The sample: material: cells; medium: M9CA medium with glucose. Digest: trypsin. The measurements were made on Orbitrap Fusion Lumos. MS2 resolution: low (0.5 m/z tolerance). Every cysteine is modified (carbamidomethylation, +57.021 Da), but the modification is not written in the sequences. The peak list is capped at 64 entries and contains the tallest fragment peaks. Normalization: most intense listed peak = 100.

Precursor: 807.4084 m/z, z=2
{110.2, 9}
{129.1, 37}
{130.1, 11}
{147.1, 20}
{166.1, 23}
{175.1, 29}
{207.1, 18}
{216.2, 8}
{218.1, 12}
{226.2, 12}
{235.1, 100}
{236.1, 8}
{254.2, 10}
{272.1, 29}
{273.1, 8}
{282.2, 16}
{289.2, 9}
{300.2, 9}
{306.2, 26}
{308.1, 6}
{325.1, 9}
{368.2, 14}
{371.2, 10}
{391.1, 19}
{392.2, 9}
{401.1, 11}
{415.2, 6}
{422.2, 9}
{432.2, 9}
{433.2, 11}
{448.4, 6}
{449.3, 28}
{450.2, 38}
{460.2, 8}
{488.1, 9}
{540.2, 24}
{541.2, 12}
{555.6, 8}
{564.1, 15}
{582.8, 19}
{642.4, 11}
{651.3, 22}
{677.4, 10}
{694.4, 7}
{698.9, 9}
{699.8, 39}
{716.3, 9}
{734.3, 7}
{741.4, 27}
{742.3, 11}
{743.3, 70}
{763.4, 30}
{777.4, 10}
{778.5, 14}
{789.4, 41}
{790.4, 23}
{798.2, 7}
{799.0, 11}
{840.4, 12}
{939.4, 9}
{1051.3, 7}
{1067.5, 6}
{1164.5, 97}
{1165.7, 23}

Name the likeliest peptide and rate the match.
SKPHPQVYLDCAAK (confident)

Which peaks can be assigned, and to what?
110.2: Imm-H, 129.1: y1-H2O, 147.1: y1, 216.2: b2, 218.1: y2, 272.1: y3-NH3, 289.2: y3, 422.2: a4, 432.2: b4-H2O or y4-NH3, 433.2: b4-NH3, 449.3: y4, 450.2: b4, 564.1: y5, 582.8: y10^2+, 651.3: y11^2+, 677.4: y6, 699.8: y12^2+, 734.3: b13^2+, 798.2: precursor-H2O^2+, 840.4: y7, 939.4: y8, 1067.5: y9, 1164.5: y10

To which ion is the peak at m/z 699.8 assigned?
The signal at m/z 699.8 corresponds to y12^2+, namely the last 12 residues (PHPQVYLDCAAK), charge 2+.

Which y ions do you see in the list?
y1, y2, y3, y4, y5, y6, y7, y8, y9, y10, y11 and y12.

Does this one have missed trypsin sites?
Missed sites: 0.

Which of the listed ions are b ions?
b2, b4 and b13.